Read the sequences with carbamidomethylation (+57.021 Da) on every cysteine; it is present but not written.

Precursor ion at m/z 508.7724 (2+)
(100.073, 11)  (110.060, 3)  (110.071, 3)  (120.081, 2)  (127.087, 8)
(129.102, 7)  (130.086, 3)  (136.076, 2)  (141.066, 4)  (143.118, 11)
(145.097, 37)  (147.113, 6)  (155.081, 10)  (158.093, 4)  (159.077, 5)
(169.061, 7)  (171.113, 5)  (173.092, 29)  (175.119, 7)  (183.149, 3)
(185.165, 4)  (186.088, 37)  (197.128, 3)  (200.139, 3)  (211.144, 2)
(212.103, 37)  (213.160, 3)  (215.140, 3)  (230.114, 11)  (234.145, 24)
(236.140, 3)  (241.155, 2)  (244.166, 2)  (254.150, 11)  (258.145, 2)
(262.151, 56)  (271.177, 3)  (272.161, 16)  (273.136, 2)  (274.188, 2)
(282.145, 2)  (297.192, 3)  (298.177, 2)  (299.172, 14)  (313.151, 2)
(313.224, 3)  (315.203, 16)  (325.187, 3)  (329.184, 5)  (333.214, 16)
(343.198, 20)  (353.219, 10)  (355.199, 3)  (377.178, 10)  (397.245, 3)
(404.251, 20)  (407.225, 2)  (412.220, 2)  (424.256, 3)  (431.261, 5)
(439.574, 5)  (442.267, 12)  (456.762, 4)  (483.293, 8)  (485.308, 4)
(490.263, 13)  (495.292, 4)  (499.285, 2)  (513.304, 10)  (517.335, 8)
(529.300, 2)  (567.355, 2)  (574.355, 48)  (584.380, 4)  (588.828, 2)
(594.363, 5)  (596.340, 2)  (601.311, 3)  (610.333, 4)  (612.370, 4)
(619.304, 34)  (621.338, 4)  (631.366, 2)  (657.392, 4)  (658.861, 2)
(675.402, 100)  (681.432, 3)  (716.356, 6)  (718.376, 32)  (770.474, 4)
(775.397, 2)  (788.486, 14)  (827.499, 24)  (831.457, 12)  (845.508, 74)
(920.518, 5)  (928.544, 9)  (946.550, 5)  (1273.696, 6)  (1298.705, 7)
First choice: ANIVELN(+0.98)SR (0.99)
Modifications: deamidation on N7
Calculated monoisotopic mass: 1015.5298 Da
Intensity explained: 22%
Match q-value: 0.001
Annotation: a2 (158.093) | b2-NH3 (169.061) | y1 (175.119) | b2 (186.088) | y2 (262.151) | a3 (271.177) | b3-NH3 (282.145) | b3 (299.172) | y3 (377.178) | y7-H2O++ (407.225) | y4 (490.263) | y5 (619.304) | y6 (718.376) | y7 (831.457)

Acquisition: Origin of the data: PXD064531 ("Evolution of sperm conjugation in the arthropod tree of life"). The sample: organism: Lepyronia quadrangularis; material: spermatostyles (pooled from several males); extract: SDS-PAGE gel slice, in-gel tryptic digest; fraction: gel slice 3. Proteolytic enzyme: trypsin. MS used: Orbitrap Fusion Lumos.